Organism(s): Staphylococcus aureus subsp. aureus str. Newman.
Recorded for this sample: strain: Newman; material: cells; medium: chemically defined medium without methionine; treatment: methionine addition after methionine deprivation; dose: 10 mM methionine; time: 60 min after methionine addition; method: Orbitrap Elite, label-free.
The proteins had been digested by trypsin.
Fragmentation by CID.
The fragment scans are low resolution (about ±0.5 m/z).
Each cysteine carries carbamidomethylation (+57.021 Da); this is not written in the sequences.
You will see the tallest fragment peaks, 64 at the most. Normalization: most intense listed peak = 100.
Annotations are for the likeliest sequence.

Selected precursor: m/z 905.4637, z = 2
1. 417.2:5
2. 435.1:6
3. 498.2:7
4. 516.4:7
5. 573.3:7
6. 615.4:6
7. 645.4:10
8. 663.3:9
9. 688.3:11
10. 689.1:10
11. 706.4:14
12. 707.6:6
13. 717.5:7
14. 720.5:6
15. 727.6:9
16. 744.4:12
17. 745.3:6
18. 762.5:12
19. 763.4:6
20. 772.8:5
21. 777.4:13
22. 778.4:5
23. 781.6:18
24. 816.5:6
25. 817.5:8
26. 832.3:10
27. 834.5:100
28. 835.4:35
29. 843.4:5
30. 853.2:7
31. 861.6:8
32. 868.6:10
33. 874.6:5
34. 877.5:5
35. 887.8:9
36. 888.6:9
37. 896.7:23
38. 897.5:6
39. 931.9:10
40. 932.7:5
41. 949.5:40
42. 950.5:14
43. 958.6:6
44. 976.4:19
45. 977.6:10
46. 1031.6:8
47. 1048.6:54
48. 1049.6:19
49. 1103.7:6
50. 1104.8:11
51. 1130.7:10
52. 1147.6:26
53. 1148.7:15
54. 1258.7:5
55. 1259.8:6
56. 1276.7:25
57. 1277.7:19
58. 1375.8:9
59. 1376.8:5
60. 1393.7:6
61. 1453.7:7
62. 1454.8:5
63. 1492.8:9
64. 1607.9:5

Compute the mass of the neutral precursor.
Taking the proton mass 1.00728 off the m/z and then multiplying by 2 gives 1808.913 Da.

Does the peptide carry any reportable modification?
No modifications to list.

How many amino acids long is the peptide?
Peptide length = 17 residues.

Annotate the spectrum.
573.3 (y5+), 720.5 (y6+ +F), 777.4 (y7+ +G), 834.5 (y8+ +G), 949.5 (y9+ +D), 1048.6 (y10+ +V), 1147.6 (y11+ +V), 1276.7 (y12+ +E), 1375.8 (y13+ +V), 781.6 (y15++ +GE), 435.1 (b4+), 663.3 (b6+ +VE), 762.5 (b7+ +V), 861.6 (b8+ +V), 976.4 (b9+ +D), 1393.7 (b13+), 1492.8 (b14+ +V), 816.5 (y8-H2O+), 817.5 (y8-NH3+), 1031.6 (y10-NH3+), 1130.7 (y11-NH3+), 1258.7 (y12-H2O+), 1259.8 (y12-NH3+), 516.4 (b5-H2O+), 645.4 (b6-H2O+), 744.4 (b7-H2O+), 843.4 (b8-H2O+), 958.6 (b9-H2O+), 688.3 (y13++ or b13-H2O++), 832.3 (y16++ or b16++), 896.7 (p-H2O++), 745.3 (b7-H2O+ iso1), 763.4 (b7+ iso1), 778.4 (y7+ iso1), 835.4 (y8+ iso1), 950.5 (y9+ iso1), 1049.6 (y10+ iso1), 1148.7 (y11+ iso1), 1277.7 (y12+ iso1)

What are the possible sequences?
{"FTGEVEVVDGGFRVNGK": 0.99}

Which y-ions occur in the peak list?
y5, y6, y7, y8, y9, y10, y11, y12, y13 and y15.

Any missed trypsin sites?
missed=1; after R13.

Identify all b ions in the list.
b4, b6, b7, b8, b9, b13 and b14.

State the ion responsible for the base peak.
That peak, m/z 834.5, is y8+: the last 8 residues (GGFRVNGK), charge 1+.